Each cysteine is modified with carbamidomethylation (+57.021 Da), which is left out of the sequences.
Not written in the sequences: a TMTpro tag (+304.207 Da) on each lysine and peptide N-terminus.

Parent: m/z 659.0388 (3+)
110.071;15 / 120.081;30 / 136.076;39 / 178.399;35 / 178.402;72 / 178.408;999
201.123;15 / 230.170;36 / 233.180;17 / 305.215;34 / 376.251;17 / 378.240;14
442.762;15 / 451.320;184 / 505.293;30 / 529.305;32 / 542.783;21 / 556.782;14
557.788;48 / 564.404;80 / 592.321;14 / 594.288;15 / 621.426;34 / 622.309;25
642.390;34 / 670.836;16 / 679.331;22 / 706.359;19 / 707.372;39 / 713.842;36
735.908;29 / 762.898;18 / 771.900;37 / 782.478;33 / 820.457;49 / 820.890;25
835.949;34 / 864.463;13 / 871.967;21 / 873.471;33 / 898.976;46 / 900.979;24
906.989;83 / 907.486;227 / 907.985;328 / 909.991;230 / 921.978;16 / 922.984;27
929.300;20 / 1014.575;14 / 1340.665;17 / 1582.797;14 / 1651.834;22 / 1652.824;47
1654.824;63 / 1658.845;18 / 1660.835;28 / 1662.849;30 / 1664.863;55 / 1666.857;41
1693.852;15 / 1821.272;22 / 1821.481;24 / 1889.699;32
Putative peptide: AESLQQEVEALK with a sodium ion in place of a proton (+21.982 Da) (unlocalised)
Confidence: tentative
Assignments:
cleaved tag 305.215
b(1) 376.251
y(1) 451.320
b(2) 505.293
y(2) 564.404
b(3) 592.321
y(10)++ 735.908
y(6) 1014.575
b(9) 1340.665

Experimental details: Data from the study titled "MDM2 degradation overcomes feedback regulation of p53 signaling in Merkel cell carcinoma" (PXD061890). The biological material was derived from Homo sapiens. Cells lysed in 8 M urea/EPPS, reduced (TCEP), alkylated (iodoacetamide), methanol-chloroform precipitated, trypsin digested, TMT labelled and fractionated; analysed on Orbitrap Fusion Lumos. Digestion was done with trypsin. The spectra come from Orbitrap Fusion Lumos, and fragmentation was by HCD.